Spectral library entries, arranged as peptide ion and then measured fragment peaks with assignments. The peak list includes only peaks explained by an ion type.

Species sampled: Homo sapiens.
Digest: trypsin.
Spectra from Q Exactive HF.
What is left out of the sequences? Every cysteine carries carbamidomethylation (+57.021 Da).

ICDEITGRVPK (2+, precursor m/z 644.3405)
mass=129.102 intensity=41 id=y1-H2O
mass=133.043 intensity=16 id=imm C(cam)
mass=147.112 intensity=8 id=y1
mass=226.155 intensity=8 id=y2-H2O
mass=244.165 intensity=61 id=y2
mass=246.127 intensity=18 id=a2
mass=274.122 intensity=45 id=b2
mass=276.064 intensity=28 id=internal-CD
mass=315.178 intensity=5 id=internal-TGR
mass=389.148 intensity=26 id=b3
mass=405.107 intensity=36 id=internal-CDE
mass=441.264 intensity=5 id=y8-H2O^2
mass=490.194 intensity=8 id=a4
mass=518.190 intensity=28 id=b4
mass=556.356 intensity=34 id=y5
mass=578.793 intensity=4 id=y10-H2O^2
mass=587.796 intensity=56 id=y10^2
mass=657.402 intensity=96 id=y6
mass=770.491 intensity=48 id=y7
mass=899.535 intensity=51 id=y8
mass=945.435 intensity=23 id=b8
mass=1014.557 intensity=100 id=y9
mass=1016.515 intensity=24 id=a9
mass=1044.511 intensity=21 id=b9
mass=1174.589 intensity=30 id=y10
Match probability: 99%

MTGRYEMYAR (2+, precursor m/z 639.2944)
mass=104.053 intensity=26 id=imm M
mass=136.076 intensity=57 id=imm Y
mass=158.093 intensity=14 id=y1-NH3
mass=175.119 intensity=100 id=y1
mass=205.099 intensity=13 id=a2
mass=229.132 intensity=11 id=y2-NH3
mass=540.259 intensity=21 id=y4
mass=630.287 intensity=16 id=parent-H2O^2
mass=630.780 intensity=49 id=parent-NH3^2
mass=669.303 intensity=15 id=y5
mass=738.327 intensity=15 id=b6
mass=832.364 intensity=48 id=y6
mass=869.361 intensity=26 id=b7
mass=1028.462 intensity=25 id=y8-NH3
mass=1032.428 intensity=18 id=b8
mass=1129.499 intensity=15 id=y9-NH3
Match probability: 99%